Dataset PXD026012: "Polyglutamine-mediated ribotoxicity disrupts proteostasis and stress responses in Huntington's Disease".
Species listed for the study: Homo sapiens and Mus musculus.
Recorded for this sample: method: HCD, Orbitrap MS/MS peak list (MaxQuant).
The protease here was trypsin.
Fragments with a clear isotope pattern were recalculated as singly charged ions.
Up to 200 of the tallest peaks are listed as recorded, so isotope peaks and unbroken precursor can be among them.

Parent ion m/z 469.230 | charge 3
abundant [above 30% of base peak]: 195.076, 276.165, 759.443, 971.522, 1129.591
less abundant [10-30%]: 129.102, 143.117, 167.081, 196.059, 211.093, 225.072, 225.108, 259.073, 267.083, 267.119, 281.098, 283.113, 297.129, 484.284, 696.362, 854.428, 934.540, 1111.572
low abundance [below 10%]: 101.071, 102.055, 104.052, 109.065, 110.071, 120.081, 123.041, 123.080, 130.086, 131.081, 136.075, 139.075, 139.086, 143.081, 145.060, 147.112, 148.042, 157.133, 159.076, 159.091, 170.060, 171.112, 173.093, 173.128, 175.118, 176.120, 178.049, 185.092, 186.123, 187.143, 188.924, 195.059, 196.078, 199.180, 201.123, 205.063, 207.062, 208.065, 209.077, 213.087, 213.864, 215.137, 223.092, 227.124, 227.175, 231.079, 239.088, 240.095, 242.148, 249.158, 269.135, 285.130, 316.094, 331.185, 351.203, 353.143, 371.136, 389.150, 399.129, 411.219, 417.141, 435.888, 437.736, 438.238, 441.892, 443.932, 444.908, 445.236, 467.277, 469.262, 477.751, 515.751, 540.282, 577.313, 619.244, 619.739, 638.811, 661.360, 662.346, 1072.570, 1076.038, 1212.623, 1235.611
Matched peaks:
y1 +R: 175.118
y2 +T: 276.165
y6: 759.443
y7^2+ +D: 437.736
y8 +P: 971.522
y9 +T: 1072.570
y10 +G: 1129.591
y11^2+ +M[Oxidation]: 638.811
y8-17^2+: 477.751
y10-18: 1111.572
y11-64: 1212.623
b2-64: 213.087
b2-18: 259.073
b3-18: 316.094
b4-18: 417.141
a1: 102.055
GT-28 internal: 131.081
GT internal: 159.076
M[Oxidation]G internal: 205.063
DVRI internal: 484.284
PDVRID internal: 696.362
imm. M: 104.052
y1 13C: 176.120
Call: EM[Oxidation]GTPDVRIDTR
Match confidence: 0.99
Modifications: oxidation on M2; Formula: C56H96N18O22S; Calculated mass: 1404.6667 Da; Intensity explained: 49%; Neutral mass: 1404.668 Da